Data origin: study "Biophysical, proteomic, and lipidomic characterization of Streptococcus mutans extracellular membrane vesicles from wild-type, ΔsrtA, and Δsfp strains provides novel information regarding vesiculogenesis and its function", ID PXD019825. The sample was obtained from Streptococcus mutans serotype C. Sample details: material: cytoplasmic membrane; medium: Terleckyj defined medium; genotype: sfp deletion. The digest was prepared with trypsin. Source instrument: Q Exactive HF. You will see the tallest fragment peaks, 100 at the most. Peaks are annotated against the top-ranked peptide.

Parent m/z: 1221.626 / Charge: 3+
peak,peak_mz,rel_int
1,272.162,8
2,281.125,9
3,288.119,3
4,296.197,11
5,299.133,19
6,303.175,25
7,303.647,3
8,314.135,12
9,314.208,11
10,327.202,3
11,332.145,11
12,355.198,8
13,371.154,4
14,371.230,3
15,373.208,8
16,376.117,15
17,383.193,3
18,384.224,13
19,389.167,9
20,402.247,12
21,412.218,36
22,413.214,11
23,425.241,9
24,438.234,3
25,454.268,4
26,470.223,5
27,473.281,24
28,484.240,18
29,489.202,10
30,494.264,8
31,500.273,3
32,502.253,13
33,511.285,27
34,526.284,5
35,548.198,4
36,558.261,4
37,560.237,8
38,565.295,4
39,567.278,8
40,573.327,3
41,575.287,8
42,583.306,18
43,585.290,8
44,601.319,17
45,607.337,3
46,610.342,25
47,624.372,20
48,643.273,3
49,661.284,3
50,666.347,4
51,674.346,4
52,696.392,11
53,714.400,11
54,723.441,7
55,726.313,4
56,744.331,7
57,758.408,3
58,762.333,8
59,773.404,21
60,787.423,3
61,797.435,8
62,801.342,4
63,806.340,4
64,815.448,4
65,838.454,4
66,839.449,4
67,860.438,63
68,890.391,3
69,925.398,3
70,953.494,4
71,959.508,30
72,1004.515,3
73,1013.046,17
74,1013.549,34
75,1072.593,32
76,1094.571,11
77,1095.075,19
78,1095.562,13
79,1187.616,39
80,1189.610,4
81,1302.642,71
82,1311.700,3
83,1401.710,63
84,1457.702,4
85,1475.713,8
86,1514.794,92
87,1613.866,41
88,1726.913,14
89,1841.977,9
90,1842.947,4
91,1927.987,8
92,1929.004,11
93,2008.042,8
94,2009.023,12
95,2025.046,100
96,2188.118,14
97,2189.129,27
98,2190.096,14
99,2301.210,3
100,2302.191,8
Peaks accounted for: int. TGL = 272.162, int. PSN-H2O = 281.125, int. ETG = 288.119, b3-H2O = 296.197, int. PSN = 299.133, y3 = 303.175, int. TET-H2O = 314.135, b3 = 314.208, int. NLV = 327.202, int. TET = 332.145, int. TGLT = 373.208, int. DEM = 376.117, int. TETG = 389.167, y4 = 402.247, int. PSNL = 412.218, b4-H2O = 425.241, y5 = 473.281, int. DEML = 489.202, int. PSNLV = 511.285, b5-H2O = 526.284, a6 = 573.327, b6-H2O = 583.306, b6 = 601.319, y6 = 610.342, int. PSNLVL = 624.372, b7-H2O = 696.392, b7 = 714.400, y7 = 773.404, b8-H2O = 797.435, b8 = 815.448, y8 = 860.438, y9 = 959.508, y19-NH3²⁺ = 1004.515, y19²⁺ = 1013.046, y19²⁺ isotope = 1013.549, y10 = 1072.593, y20²⁺ = 1094.571, y20²⁺ isotope = 1095.075, y11 = 1187.616, y12 = 1302.642, y13 = 1401.710, b14-H2O = 1457.702, b14 = 1475.713, y14 = 1514.794, y15 = 1613.866, y19-NH3 = 2008.042, y19 = 2025.046, y20 = 2188.118, y20 isotope = 2189.129, y21 = 2301.210
Call: VITETGLTTADEMLYPSNLVLVDDLVSYHAVGAR
Match confidence: confident
Other contenders: none
Calculated mass: 3661.8549 Da; Precursor neutral mass: 3661.856 Da